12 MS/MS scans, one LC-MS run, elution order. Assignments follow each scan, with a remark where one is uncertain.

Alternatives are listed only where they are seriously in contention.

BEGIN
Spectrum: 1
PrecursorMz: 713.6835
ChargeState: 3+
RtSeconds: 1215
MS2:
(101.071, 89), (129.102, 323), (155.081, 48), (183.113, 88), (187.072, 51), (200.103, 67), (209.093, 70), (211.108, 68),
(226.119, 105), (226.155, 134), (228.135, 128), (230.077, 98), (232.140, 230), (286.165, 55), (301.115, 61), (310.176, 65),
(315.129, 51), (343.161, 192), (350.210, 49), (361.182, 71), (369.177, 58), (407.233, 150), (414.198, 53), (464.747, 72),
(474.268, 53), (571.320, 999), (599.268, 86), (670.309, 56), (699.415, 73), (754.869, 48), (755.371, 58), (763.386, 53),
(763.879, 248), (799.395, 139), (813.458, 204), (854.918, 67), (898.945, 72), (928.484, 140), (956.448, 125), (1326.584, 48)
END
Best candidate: not identified

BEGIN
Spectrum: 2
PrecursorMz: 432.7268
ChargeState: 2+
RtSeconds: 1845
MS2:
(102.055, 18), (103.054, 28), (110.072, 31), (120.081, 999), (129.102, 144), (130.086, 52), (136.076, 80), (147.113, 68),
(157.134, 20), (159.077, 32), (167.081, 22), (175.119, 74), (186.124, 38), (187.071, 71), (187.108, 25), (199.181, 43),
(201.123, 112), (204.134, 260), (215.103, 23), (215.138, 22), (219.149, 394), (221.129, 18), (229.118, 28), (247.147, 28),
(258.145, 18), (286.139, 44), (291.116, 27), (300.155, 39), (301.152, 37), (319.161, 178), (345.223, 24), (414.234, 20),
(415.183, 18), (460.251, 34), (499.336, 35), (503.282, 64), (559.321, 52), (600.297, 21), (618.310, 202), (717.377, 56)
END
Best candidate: FVDQLDK
Confidence in the match: 80%
Fragment assignments: y(1) = 147.113 | y(4) = 503.282 | y(5) = 618.310 | y(6) = 717.377 | b(2) = 247.147 | y(1)-H2O = 129.102 | y(1)-NH3 = 130.086 | y(5)-H2O = 600.297 | a(2) = 219.149 | internal-VD-CO = 187.108 | internal-LD-CO = 201.123 | internal-VD = 215.103 | internal-LD = 229.118 | F immonium = 120.081

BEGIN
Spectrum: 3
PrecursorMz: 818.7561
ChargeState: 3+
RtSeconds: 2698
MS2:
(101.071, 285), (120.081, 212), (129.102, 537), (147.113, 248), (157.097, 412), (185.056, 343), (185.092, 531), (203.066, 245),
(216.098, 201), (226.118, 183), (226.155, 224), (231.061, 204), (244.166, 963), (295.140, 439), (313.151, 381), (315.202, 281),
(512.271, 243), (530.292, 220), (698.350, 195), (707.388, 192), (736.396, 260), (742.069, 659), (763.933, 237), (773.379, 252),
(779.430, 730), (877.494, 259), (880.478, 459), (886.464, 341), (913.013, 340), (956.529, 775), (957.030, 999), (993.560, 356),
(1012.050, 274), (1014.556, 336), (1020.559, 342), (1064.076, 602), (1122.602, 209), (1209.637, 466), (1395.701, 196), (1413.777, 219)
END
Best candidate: DDPSQSANLLAEAKKLNESQAPK
Confidence in the match: 99%
PTMs: none
Error: +2.7 ppm
Residues whose order the peaks leave open: N8-L9, A11-K14, N17-E18, S19-Q20
Fragment assignments: y(1) = 147.113 | y(2) = 244.166 | y(3) = 315.202 | y(5) = 530.292 | y(7) = 773.379 | y(8) = 886.464 | y(9) = 1014.556 | y(13) = 1413.777 | y(13)^2 = 707.388 | y(14)^2 = 763.933 | y(16)^2 = 877.494 | y(17)^2 = 913.013 | y(18)^2 = 956.529 | y(19)^2 = 1020.559 | y(20)^2 = 1064.076 | y(21)^3 = 742.069 | b(2) = 231.061 | y(1)-H2O = 129.102 | y(2)-H2O = 226.155 | y(19)-NH3^2 = 1012.050 | a(2) = 203.066 | internal-PS-CO = 157.097 | internal-PS = 185.092 | internal-SQ = 216.098 | internal-PSQ-H2O = 295.140 | internal-PSQ = 313.151 | Q immonium = 101.071 | y(18)^2 iso1 = 957.030

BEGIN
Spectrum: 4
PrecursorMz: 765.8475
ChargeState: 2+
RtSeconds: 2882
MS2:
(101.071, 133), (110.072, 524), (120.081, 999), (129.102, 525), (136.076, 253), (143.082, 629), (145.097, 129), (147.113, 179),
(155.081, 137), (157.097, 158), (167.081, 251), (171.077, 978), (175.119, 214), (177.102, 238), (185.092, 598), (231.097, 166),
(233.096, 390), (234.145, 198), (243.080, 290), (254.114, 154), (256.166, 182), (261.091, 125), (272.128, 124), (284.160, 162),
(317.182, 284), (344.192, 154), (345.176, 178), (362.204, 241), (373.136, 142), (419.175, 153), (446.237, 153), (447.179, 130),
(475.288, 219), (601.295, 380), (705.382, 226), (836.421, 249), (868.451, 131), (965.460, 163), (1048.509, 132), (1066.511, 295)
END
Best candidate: EMGFTEMTEIQSK
Confidence in the match: 99%
PTMs: none
Error: +4.1 ppm
Residues whose order the peaks leave open: E1-M2, G3-F4, T8-E9
Fragment assignments: y(1) = 147.113 | y(2) = 234.145 | y(3) = 362.204 | y(4) = 475.288 | y(6) = 705.382 | y(7) = 836.421 | y(8) = 965.460 | y(9) = 1066.511 | b(2) = 261.091 | y(1)-H2O = 129.102 | y(3)-H2O = 344.192 | y(3)-NH3 = 345.176 | b(2)-H2O = 243.080 | a(2) = 233.096 | Q immonium = 101.071 | F immonium = 120.081

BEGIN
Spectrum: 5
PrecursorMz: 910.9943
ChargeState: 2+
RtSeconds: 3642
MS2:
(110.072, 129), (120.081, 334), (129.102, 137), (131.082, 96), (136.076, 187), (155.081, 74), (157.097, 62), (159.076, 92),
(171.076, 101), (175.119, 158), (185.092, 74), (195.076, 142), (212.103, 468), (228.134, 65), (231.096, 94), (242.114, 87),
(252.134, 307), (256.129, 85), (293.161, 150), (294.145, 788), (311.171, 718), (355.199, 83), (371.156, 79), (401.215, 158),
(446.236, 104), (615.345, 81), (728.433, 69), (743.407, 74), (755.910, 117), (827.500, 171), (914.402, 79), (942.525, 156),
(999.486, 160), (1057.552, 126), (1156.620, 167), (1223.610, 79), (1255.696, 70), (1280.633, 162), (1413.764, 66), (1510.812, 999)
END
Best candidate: NPVPGTVVDDVITLPER
Confidence in the match: 99%
PTMs: none
Error: +3.3 ppm
Residues whose order the peaks leave open: N1-P2, G5-T6, T13-L14, P15-E16
Fragment assignments: y(1) = 175.119 | y(3) = 401.215 | y(5) = 615.345 | y(6) = 728.433 | y(7) = 827.500 | y(8) = 942.525 | y(9) = 1057.552 | y(10) = 1156.620 | y(11) = 1255.696 | y(13) = 1413.764 | y(14) = 1510.812 | y(14)^2 = 755.910 | b(2) = 212.103 | b(3) = 311.171 | b(2)-NH3 = 195.076 | b(3)-H2O = 293.161 | b(3)-NH3 = 294.145 | internal-GT-CO = 131.082 | internal-PG = 155.081 | internal-GT = 159.076 | internal-PGT = 256.129 | internal-VPGT = 355.199

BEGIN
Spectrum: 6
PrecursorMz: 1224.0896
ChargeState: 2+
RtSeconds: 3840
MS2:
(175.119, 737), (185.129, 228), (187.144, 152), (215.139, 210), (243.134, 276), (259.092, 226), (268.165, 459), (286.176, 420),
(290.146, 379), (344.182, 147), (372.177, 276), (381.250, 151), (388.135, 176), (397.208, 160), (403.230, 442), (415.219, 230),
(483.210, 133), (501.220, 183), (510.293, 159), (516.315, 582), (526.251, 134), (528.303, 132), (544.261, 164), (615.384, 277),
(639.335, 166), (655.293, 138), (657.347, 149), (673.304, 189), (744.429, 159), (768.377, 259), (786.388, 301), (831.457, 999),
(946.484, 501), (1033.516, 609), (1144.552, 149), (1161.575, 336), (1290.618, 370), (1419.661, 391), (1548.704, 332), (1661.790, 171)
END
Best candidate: unassigned

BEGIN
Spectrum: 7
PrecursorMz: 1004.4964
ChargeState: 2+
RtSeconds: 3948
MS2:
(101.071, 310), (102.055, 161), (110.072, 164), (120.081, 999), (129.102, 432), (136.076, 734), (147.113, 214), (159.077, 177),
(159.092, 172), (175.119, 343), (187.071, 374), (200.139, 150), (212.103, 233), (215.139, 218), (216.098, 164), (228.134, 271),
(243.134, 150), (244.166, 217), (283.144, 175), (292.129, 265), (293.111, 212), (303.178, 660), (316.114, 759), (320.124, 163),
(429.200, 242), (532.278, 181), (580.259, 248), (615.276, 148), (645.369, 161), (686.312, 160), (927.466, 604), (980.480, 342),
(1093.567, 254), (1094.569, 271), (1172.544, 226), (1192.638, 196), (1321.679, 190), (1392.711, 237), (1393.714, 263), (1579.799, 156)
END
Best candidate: unidentified

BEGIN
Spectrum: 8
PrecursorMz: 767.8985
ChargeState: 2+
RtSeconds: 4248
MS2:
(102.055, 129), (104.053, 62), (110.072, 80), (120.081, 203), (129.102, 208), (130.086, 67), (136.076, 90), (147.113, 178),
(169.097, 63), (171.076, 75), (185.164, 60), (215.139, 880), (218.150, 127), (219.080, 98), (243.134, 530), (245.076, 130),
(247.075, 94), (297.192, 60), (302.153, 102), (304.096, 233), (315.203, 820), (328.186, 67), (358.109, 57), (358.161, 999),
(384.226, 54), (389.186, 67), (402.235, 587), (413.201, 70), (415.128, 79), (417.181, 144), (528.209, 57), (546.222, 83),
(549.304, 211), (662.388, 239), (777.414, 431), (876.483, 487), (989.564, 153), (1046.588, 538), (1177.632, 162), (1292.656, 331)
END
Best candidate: no peptide assigned

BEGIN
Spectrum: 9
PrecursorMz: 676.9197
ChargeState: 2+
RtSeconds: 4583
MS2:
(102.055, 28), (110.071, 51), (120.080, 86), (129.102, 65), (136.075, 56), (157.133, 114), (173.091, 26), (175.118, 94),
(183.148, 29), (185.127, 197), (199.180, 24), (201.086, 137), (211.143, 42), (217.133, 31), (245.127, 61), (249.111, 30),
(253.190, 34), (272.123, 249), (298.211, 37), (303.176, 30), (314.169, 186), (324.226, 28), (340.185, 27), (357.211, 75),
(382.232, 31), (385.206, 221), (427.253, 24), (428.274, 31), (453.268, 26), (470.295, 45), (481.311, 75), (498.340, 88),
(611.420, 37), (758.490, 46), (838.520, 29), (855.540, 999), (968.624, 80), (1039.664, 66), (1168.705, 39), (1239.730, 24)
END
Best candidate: IAEALPFLPLLR
Confidence in the match: 99%
PTMs: none
Error: +1.5 ppm
Residues whose order the peaks leave open: P9-L11
Fragment assignments: y(1) = 175.118 | y(4) = 498.340 | y(5) = 611.420 | y(6) = 758.490 | y(7) = 855.540 | y(7)^2 = 428.274 | y(8) = 968.624 | y(9) = 1039.664 | y(10) = 1168.705 | y(11) = 1239.730 | b(2) = 185.127 | b(3) = 314.169 | b(4) = 385.206 | y(4)-NH3 = 481.311 | y(7)-NH3 = 838.520 | a(2) = 157.133 | a(4) = 357.211 | internal-AE-CO = 173.091 | internal-LP-CO = 183.148 | internal-AE = 201.086 | internal-LP = 211.143 | internal-PF-CO = 217.133 | internal-PF = 245.127 | internal-AEA = 272.123 | internal-LPL = 324.226 | E immonium = 102.055 | F immonium = 120.080

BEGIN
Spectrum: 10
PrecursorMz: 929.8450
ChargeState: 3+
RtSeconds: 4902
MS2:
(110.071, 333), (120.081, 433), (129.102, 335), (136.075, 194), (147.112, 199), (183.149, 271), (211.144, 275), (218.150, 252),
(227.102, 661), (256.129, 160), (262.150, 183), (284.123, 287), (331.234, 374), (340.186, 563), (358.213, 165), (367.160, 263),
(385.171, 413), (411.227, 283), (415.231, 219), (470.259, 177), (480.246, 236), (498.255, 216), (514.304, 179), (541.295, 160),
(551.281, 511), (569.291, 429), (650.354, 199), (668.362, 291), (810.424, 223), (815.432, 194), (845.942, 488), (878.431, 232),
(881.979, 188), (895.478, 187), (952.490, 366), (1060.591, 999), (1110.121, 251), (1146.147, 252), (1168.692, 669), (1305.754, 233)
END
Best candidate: TGPELAVPLFGVTEAHPLSQLEAVLAK
Confidence in the match: 90%
PTMs: none
Error: -3.1 ppm
Residues whose order the peaks leave open: T1-P3, P8-F10, G11-A15, P17-V24
Fragment assignments: y(1) = 147.112 | y(2) = 218.150 | y(3) = 331.234 | y(11) = 1168.692 | y(12) = 1305.754 | y(17)^2 = 881.979 | y(20)^2 = 1060.591 | y(21)^2 = 1110.121 | b(3) = 256.129 | b(4) = 385.171 | b(5) = 498.255 | b(6) = 569.291 | b(7) = 668.362 | b(16)^2 = 810.424 | y(1)-H2O = 129.102 | b(4)-H2O = 367.160 | b(5)-H2O = 480.246 | b(6)-H2O = 551.281 | b(7)-H2O = 650.354 | a(5) = 470.259 | a(6) = 541.295 | internal-PL-CO = 183.149 | internal-PL = 211.144 | internal-PE = 227.102 | internal-GPE = 284.123 | internal-PEL = 340.186 | internal-PLF = 358.213 | internal-PLFG = 415.231 | internal-PLFGV = 514.304 | H immonium = 110.071 | F immonium = 120.081

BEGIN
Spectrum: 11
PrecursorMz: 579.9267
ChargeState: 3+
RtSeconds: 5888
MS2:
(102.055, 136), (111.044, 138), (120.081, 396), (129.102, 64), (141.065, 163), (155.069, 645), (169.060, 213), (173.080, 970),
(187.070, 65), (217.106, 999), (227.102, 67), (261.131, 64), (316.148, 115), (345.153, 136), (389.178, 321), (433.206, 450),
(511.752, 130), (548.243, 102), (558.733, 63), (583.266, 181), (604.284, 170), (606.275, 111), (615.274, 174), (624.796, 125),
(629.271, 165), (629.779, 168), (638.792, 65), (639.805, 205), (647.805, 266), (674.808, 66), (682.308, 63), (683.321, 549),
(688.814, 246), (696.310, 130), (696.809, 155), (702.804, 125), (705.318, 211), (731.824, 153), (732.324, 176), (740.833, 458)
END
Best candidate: unknown

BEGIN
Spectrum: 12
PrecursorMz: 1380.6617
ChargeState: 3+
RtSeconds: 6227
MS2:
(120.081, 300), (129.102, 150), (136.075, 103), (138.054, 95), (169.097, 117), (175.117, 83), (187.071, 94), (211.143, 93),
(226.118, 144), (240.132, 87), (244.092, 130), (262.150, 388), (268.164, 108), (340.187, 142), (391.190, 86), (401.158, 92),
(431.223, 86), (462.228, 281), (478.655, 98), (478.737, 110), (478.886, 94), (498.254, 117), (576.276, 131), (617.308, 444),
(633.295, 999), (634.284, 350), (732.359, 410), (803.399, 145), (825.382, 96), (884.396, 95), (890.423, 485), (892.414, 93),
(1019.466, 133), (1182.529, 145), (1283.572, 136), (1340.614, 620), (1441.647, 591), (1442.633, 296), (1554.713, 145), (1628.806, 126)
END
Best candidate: unassigned

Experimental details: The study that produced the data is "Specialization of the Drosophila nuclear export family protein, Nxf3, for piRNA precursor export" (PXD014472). The sample was prepared from Drosophila melanogaster. Sample conditions: strain: w1118; material: ovary; genotype: wild type (control); time: 3-5 days old; treatment: Nxf3 immunoprecipitation; extract: anti-Nxf3 immunoprecipitate, on-bead trypsin digest. Proteolytic enzyme: trypsin. Instrument: Q Exactive HF (fragmentation by HCD).